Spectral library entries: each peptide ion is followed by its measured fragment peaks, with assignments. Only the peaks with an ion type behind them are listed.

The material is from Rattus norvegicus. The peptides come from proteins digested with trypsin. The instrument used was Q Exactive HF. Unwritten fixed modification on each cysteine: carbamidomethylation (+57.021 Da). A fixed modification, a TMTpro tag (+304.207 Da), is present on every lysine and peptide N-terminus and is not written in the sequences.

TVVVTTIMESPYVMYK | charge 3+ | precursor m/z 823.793
136.076	11	imm. Y
233.128	21	int PY-CO
261.124	28	int PY
305.214	12	intact tag
360.192	15	int PYV
451.320	41	y1
505.330	19	b2
604.399	65	b3
614.383	59	y2
703.467	59	b4
745.423	73	y3
786.504	31	b5-H2O
804.514	27	b5
844.491	29	y4
887.552	100	b6-H2O
905.562	33	b6
1000.635	56	b7-H2O
1007.555	14	y5
1018.646	22	b7
1104.608	42	y6
1149.687	13	b8
1173.622	19	y7-H2O
1191.640	10	y7
1278.730	12	b9
ID confidence: secure, 99%

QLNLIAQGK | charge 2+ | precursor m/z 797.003
305.214	21	intact tag
433.273	30	b1
451.320	24	y1
508.341	29	y2
546.357	14	b2
636.400	17	y3
660.400	32	b3
707.438	46	y4
745.489	11	a4
773.484	50	b4
820.521	19	y5
886.568	42	b5
933.604	9	y6
957.606	22	b6
1047.645	11	y7
1085.665	14	b7
1160.732	13	y8
1592.993	100	parent
ID confidence: secure, 99%

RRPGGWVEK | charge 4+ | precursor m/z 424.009
159.092	10	imm. W
305.214	8	intact tag
451.320	35	y1
562.352	14	y2-H2O
580.362	34	y2
617.416	3	b2
679.431	4	y3
800.517	9	a5
811.484	12	b5-NH3
828.512	24	b5
986.596	100	a6
997.565	21	b6-NH3
1014.591	43	b6
1085.665	59	a7
1096.633	6	b7-NH3
1113.660	11	b7
1214.708	10	a8
1225.676	4	b8-NH3
1242.700	23	b8
1693.014	20	parent
ID confidence: secure, 99%

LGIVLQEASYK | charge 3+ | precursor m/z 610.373
136.076	15	imm. Y
240.098	2	int QE-H2O
242.150	9	int LQ
258.108	8	int QE
305.214	6	intact tag
371.192	3	int LQE
418.298	7	b1
451.320	41	y1
475.320	17	b2
560.409	9	a3
588.404	59	b3
614.383	20	y2
659.478	5	a4
687.472	100	b4
701.415	28	y3
772.452	17	y4
800.556	33	b5
883.484	4	y5-H2O
901.495	8	y5
928.615	5	b6
1057.656	5	b7
ID confidence: secure, 99%

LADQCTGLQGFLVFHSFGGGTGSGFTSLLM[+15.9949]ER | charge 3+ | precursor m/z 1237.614
110.071	37	imm. H
120.081	12	imm. F
175.119	13	y1
285.134	11	int FH
418.298	23	b1
489.335	12	b2
604.362	33	b3
732.421	20	b4
892.451	21	b5
993.500	16	b6
1032.509	32	b7-H2O
1050.521	34	b7
1149.589	8	y11-CH4SO
1163.604	44	b8
1291.664	20	b9
1348.684	100	b10
1364.681	7	y14-CH4SO
1421.701	18	y15-CH4SO
1485.699	10	y15
1495.753	24	b11
1568.769	12	y16-CH4SO
1608.837	14	b12
1655.801	19	y17-CH4SO
1707.908	8	b13
1719.800	9	y17
1792.860	22	y18-CH4SO
1856.858	17	y18
1939.929	10	y19-CH4SO
1964.038	7	a15
1992.032	12	b15
2003.927	8	y19
2051.069	7	a16
2061.053	8	b16-H2O
2079.065	14	b16
3710.824	37	parent
ID confidence: secure, 99%